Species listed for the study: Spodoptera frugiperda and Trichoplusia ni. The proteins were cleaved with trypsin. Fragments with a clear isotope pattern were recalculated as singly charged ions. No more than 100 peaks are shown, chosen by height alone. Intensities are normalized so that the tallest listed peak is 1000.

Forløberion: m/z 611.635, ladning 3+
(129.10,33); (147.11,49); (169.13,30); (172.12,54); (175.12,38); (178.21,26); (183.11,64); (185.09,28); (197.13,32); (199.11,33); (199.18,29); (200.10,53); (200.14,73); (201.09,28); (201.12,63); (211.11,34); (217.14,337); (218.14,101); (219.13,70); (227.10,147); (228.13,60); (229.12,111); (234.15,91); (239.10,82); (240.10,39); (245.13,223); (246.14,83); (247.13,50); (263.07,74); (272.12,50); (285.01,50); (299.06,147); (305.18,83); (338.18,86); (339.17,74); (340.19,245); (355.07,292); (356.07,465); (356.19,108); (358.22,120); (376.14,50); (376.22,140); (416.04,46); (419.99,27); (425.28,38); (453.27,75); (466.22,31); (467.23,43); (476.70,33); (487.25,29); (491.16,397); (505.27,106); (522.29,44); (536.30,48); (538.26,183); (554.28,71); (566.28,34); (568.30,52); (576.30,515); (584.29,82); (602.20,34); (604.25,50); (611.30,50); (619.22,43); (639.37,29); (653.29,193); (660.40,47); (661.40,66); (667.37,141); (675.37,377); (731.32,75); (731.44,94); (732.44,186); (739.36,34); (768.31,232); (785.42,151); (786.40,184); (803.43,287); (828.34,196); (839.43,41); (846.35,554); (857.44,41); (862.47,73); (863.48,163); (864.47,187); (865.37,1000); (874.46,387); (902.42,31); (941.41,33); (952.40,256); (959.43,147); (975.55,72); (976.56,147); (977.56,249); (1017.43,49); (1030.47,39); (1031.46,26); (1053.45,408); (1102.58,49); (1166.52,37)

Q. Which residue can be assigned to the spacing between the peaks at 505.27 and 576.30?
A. The separation is 71.03, consistent with alanine (A) at residue mass 71.04.

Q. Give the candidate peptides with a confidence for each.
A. QVQPMM(ox)DLAQVAEAASK (95%)

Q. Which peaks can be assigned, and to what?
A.
147.11 y1
234.15 y2
305.18 y3
376.22 y4
505.27 y5
576.30 y6
675.37 y7
338.18 y7(2+)
803.43 y8
874.46 y9
1102.58 y11
739.36 y14(2+)
228.13 b2
356.19 b3
584.29 b5
731.32 b6
846.35 b7
959.43 b8
1030.47 b9
129.10 y1-H2O
358.22 y4-H2O
487.25 y5-H2O
785.42 y8-H2O
786.40 y8-NH3
857.44 y9-NH3
211.11 b2-NH3
339.17 b3-NH3
566.28 b5-H2O
828.34 b7-H2O
941.41 b8-H2O
200.14 a2
272.12 internal AEA
376.14 internal PMM(ox)
491.16 internal PMM(ox)D
604.25 internal PMM(ox)DL

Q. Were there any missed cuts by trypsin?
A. Missed cleavages: none.

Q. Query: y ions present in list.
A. y1, y2, y3, y4, y5, y6, y7, y8, y9, y11 and y14.